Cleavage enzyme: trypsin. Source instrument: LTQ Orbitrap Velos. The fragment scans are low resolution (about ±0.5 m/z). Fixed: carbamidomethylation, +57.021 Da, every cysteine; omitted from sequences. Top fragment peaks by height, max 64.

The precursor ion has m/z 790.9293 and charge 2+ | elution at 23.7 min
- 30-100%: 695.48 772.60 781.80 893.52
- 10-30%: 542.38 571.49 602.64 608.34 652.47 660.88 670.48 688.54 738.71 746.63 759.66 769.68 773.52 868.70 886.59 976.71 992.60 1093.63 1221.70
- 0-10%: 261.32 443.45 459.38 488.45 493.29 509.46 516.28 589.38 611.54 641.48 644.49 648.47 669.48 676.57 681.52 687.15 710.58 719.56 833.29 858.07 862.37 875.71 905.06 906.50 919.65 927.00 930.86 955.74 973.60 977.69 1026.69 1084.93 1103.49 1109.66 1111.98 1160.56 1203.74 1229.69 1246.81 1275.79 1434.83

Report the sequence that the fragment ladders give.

The precursor appears at m/z 790.9293 with charge 2+; its neutral mass is 1579.844 Da.

Reading the y ions from the C-terminus, with water plus a proton (19.018) as the start:
y(n) 493.29: +474.27 = a gap that this step does not resolve
y(n) 608.34: +115.05 = D
y(n) 695.48: +87.14 = S
y(n) 893.52: +198.04 = a mass that would fit P + T, or V + V
y(n) 992.60: +99.08 = V
y(n) 1093.63: +101.03 = T
y(n) 1221.70: +128.07 = K/Q
Delta (MH+ - last y): 359.15 = a gap that this step does not resolve

b ladder, read from the N-terminal end, beginning with a proton (1.007):
b2 261.32: +260.31 = a mass that would fit E + M, or F + L/I, or L/I + M(+15.99), or P + Y
b(n) 589.38: +328.06 = a gap that this step does not resolve
b(n) 688.54: +99.16 = V
b(n) 886.59: +198.05 = a mass that would fit P + T, or V + V
b(n) 973.60: +87.01 = S
b(n) 1246.81: +273.21 = a mass that would fit C(+57.02) + L/I, or S + W
b(n) 1434.83: +188.02 = a mass that would fit G + M, or S + T
Spacing between the final b ion and MH+ minus water: 128.01 = K/Q

Across the two ladders, b 261.32 to the complement of y 1221.70: 98.84 = V
Across the two ladders, b 1246.81 to the complement of y 493.29: 158.24 = a mass that would fit A + S, or G + T

Sequence with mass gaps: [260.31 Da]V(K/Q)TV[198.05 Da]SD[158.24 Da][188.02 Da](K/Q).

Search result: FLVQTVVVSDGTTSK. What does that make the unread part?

260.31 = FL (calculated 260.152)
198.05 = VV (calculated 198.137)
158.24 = GT (calculated 158.069)
188.02 = TS (calculated 188.080)
Its calculated mass is 1579.846 Da, and the precursor gives 1579.844.

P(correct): 99%
What each peak is:
| m/z | ion |
|---|---|
| 781.80 | p-H2O²⁺ |
| 893.52 | y9 |
| 695.48 | y7 |
| 688.54 | b6 |
| 992.60 | y10 |
| 1093.63 | y11 |
| 670.48 | b6-H2O |
| 1221.70 | y12 |
| 886.59 | b8 |
| 608.34 | y6 |
| 868.70 | b8-H2O |
| 571.49 | b5-H2O |
| 660.88 | y13²⁺ |
| 493.29 | y5 |
| 955.74 | b9-H2O |
| 589.38 | b5 |
| 261.32 | b2 |
| 973.60 | b9 |
| 611.54 | y12²⁺ |
| 1203.74 | y12-H2O |
| 1246.81 | b12 |
| 1434.83 | b14 |
| 1229.69 | b12-NH3 |